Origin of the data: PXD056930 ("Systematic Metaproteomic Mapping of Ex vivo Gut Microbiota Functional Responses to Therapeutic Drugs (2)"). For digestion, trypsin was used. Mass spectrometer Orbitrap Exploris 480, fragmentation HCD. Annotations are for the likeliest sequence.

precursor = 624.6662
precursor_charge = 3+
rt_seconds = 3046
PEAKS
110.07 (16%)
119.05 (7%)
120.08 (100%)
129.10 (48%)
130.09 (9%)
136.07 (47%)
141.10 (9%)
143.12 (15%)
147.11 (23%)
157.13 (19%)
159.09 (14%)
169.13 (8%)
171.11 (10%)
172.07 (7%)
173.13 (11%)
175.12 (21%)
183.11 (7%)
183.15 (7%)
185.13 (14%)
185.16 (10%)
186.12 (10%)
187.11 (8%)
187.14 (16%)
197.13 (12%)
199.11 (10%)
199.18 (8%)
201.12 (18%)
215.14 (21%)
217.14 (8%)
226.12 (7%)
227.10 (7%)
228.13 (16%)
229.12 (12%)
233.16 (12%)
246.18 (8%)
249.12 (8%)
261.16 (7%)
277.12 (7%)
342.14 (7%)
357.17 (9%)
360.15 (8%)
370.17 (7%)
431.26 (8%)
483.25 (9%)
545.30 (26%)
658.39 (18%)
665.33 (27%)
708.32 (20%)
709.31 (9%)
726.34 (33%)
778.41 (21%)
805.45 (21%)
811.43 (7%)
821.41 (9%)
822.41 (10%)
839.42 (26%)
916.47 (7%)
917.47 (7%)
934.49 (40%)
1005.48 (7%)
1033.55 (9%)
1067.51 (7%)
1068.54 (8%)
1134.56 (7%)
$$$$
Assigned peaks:
y1 147.11
y2 246.18
y4 431.26
y5 545.30
y6 658.39
y7 805.45
y8 934.49
y9 1033.55
b2 199.11
b4 357.17
b8 726.34
b9 839.42
b11 1067.51
y1-H2O 129.10
y1-NH3 130.09
y8-H2O 916.47
y8-NH3 917.47
b8-H2O 708.32
b8-NH3 709.31
b9-H2O 821.41
b9-NH3 822.41
a2 171.11
a3 228.13
a9 811.43
GN internal 172.07
VE-CO internal 201.12
VE internal 229.12
FI-CO internal 233.16
EF-CO internal 249.12
FI internal 261.16
EF internal 277.12
PTGN internal 370.17
PTGNI internal 483.25
F immonium 120.08
Proposed peptide: TPGTPTGNIVEFINANVK (99%)
Calculated mass: 1870.9789 Da
Mass error: -1.1 ppm
Bond coverage: 11 of 17